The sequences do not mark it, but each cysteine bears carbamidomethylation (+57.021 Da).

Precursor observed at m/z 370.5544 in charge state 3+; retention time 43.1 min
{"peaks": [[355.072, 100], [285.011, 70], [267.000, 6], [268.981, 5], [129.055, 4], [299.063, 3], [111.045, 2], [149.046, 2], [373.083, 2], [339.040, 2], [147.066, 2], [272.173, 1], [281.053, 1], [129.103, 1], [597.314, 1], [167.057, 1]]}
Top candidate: KATLVDHGIR, probability 0.50; else anything else, probability 0.50
Peak assignments:
m/z 597.314: y5

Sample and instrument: Organism(s): Homo sapiens. Sample conditions: material: RNA pull-down eluate; treatment: bait: biotinylated antisense HILPS RNA (control). Proteins were proteolysed with trypsin. The mass spectrometer used was Q Exactive, with HCD as the fragmentation method.